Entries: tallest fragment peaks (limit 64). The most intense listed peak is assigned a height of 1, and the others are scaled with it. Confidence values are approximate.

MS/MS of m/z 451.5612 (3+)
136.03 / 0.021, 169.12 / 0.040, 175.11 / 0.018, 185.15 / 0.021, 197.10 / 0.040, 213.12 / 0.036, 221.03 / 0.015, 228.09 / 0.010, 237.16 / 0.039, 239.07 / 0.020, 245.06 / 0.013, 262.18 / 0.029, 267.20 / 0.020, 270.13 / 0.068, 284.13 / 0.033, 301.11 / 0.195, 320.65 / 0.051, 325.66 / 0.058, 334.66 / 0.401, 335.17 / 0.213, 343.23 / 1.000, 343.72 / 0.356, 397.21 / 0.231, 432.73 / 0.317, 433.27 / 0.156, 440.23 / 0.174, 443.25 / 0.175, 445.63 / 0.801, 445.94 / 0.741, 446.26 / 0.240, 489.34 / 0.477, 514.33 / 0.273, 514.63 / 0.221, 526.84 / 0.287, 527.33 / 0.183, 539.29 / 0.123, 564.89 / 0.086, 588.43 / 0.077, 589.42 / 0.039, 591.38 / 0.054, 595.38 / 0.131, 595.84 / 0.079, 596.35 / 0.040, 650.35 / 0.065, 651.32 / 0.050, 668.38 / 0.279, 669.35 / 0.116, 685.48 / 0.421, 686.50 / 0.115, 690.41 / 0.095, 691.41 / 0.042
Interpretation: YHTHEPVNLRS [very high]
Mods: none
Theoretical neutral mass: 1351.6633 Da
Precursor error: -1.1 ppm
Share of listed intensity explained: 60%
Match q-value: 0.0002
Observed mass: 1351.662 Da
Order not shown by the fragments: T3-H4, N8-L9, R10-S11
Marked peaks:
262.18 y2
270.13 b4++
301.11 b2
325.66 b5-H2O++
334.66 b5++
343.23 y6++
397.21 y10+++
432.73 b7++
445.63 p-H2O+++
489.34 y4
526.84 y9++
539.29 b4
588.43 y5
589.42 y5 isotope
595.38 y10++
650.35 b5-H2O
668.38 b5
669.35 b5 isotope
685.48 y6
686.50 y6 isotope

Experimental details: Sampled organism(s): Acidithiobacillus caldus. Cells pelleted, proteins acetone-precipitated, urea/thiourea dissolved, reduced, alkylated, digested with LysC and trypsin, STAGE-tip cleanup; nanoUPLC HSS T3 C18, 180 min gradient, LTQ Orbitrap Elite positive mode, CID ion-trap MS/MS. Experimental condition: material: planktonic cells. Enzyme used for proteolysis: trypsin. Spectrometer: LTQ Orbitrap Elite. Fragment masses are of low resolution, good to about 0.5 m/z.